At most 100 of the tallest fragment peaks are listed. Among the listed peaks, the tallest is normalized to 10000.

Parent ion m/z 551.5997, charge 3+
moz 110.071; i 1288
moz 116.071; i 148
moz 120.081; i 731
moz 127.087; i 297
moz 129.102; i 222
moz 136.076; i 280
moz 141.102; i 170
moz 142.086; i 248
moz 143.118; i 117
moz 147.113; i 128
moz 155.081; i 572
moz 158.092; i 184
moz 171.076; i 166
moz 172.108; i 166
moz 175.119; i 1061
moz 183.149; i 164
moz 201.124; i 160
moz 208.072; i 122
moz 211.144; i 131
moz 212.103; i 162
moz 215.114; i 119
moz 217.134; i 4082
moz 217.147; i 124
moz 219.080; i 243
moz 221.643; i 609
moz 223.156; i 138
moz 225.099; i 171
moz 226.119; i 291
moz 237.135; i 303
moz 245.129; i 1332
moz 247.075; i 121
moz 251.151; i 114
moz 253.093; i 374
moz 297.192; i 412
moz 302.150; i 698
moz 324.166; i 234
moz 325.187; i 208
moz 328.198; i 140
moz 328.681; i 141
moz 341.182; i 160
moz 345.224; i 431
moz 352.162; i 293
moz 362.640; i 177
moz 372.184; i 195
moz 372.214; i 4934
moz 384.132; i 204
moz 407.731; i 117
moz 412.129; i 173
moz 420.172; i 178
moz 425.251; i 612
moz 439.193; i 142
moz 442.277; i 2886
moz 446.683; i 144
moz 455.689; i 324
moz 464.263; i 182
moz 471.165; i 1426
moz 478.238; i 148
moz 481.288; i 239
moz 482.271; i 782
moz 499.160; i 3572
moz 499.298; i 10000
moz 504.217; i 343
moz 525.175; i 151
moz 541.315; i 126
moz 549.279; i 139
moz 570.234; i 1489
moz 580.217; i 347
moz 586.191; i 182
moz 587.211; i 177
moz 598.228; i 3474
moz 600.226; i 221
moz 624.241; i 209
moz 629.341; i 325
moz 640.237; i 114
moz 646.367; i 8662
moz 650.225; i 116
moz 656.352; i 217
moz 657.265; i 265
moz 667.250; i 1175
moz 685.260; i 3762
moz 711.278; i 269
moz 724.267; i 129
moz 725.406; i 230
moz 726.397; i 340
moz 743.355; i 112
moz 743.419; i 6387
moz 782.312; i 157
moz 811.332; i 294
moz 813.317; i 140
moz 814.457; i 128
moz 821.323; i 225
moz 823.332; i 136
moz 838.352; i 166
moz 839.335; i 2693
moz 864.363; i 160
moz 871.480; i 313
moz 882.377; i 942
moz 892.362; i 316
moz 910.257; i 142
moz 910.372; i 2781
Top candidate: DMDHVSPGAPFGPGIR
Match confidence: 99%
Mods: none; Formula: C72H109N21O22S; Matched intensity: 90%; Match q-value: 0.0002
Peak labels: 110.07 (immonium H), 120.08 (immonium F), 127.09 (int(PG-CO)), 155.08 (int(PG)), 158.09 (y(1)-NH3), 175.12 (y(1)), 212.10 (int(GPG)), 217.13 (int(PF-CO)), 219.08 (a(2)), 221.64 (y(4)^2+), 225.10 (int(DH-CO)), 226.12 (int(PGA)), 237.14 (int(HV)), 245.13 (int(PF)), 247.08 (b(2)), 253.09 (int(DH)), 302.15 (int(PFG)), 324.17 (int(HVS)), 325.19 (int(GPGI)), 328.20 (y(3)-NH3), 341.18 (int(VSPG)), 345.22 (y(3)), 352.16 (int(DHV)), 372.21 (y(7)^2+), 384.13 (int(MDH)), 407.73 (y(8)^2+), 420.17 (b(8)^2+), 425.25 (y(4)-NH3), 439.19 (int(DHVS)), 442.28 (y(4)), 446.68 (b(9)-H2O^2+), 455.69 (b(9)^2+), 471.17 (a(4)), 482.27 (y(5)-NH3), 499.16 (b(4)), 499.30 (y(5)), 504.22 (b(10)^2+), 570.23 (a(5)), 580.22 (b(5)-H2O), 598.23 (b(5)), 629.34 (y(6)-NH3), 646.37 (y(6)), 657.27 (a(6)), 667.25 (b(6)-H2O), 685.26 (b(6)), 726.40 (y(7)-NH3), 743.42 (y(7)), 782.31 (b(7)), 814.46 (y(8)), 821.32 (b(8)-H2O), 839.34 (b(8)), 871.48 (y(9)), 882.38 (a(9)), 892.36 (b(9)-H2O), 910.37 (b(9))

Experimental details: Digestion protease: trypsin. Setup: Orbitrap Exploris 480, HCD.